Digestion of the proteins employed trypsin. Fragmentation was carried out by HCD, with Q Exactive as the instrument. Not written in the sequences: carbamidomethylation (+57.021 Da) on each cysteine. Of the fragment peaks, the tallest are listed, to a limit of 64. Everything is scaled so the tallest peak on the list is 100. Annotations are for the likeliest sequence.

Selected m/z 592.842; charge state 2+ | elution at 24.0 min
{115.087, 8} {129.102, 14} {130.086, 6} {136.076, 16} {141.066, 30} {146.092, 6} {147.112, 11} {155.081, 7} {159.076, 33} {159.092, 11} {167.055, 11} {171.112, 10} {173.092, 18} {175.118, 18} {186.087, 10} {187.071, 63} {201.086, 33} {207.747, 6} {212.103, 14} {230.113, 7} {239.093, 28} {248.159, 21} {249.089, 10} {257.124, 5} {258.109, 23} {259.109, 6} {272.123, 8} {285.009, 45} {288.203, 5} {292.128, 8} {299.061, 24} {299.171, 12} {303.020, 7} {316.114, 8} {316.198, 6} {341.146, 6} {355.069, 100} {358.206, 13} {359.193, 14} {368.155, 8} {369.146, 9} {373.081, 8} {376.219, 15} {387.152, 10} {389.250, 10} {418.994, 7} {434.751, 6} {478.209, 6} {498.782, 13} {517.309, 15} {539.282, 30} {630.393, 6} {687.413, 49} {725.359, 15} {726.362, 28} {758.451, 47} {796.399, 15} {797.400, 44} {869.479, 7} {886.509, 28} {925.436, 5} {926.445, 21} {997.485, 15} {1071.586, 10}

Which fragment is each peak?
mz,ion
175.118,y1 +R
288.203,y2 +I
389.250,y3 +T
517.309,y4 +Q
630.393,y5 +L
687.413,y6 +G
758.451,y7 +A
886.509,y8 +Q
1071.586,y10 +GQ
171.112,b2 +LG
299.171,b3 +Q
869.479,y8-NH3
434.751,y8-H2O++
498.782,y9-H2O++
257.124,internal QAG

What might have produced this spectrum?
* LGQQAGLQTIR, 0.99

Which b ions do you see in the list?
b2 and b3.

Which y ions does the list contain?
y1, y2, y3, y4, y5, y6, y7, y8 and y10.

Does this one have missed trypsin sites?
Missed sites: 0.

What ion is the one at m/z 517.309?
The signal at m/z 517.309 corresponds to y4, namely the last 4 residues (QTIR), charge 1+.